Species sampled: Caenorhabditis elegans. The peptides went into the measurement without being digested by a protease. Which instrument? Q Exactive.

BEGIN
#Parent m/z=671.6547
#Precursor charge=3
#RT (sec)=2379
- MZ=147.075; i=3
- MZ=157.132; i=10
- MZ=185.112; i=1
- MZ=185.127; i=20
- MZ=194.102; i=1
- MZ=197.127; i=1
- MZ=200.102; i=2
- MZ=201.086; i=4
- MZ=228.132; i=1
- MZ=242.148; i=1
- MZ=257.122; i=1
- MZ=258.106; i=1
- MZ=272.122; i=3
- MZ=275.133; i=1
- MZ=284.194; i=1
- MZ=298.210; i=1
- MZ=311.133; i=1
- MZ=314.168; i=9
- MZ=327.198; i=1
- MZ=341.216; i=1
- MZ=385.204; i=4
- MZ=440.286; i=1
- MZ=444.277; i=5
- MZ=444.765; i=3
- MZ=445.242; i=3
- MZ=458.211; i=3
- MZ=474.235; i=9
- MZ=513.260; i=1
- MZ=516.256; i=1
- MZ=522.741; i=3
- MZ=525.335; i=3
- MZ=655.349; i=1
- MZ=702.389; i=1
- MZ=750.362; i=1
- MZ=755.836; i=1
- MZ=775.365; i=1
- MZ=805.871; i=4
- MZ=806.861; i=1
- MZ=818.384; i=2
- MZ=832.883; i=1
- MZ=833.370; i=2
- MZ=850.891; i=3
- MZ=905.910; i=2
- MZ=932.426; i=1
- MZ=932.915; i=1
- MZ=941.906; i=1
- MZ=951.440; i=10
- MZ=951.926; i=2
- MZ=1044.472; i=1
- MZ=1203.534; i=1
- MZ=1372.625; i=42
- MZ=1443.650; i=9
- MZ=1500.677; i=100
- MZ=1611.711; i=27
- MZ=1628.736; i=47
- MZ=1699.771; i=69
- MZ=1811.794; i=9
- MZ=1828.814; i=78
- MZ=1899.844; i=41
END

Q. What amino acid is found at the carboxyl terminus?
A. E, glutamate.

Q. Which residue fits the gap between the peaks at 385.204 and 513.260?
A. Observed difference: 128.056. Matching residue: glutamine (Q). Residue mass: 128.059.

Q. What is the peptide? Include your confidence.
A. IAEAQGAPEDVDDRRELE
Est. probability: 99%

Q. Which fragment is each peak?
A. a2 157.132, b2 185.127, int(AQ) 200.102, int(AE) 201.086, int(AQG) 257.122, int(AEA) 272.122, b3 314.168, b4 385.204, y7-NH3++ 458.211, b5 513.260, y8++ 516.256, y5 702.389, y14-H2O++ 805.871, y16-H2O++ 905.910, y7 932.426, y17-NH3++ 941.906, y11 1372.625, y12 1443.650, y13 1500.677, y14-NH3 1611.711, y14 1628.736, y15 1699.771, y16-NH3 1811.794, y16 1828.814, y17 1899.844

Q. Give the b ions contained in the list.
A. b2, b3, b4 and b5.

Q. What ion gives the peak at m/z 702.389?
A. m/z 702.389 is due to y5, that is, the last 5 residues (RRELE), charge 1+.

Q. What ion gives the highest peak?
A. Peak m/z 1500.677 -> y13: the last 13 residues (GAPEDVDDRRELE), charge 1+.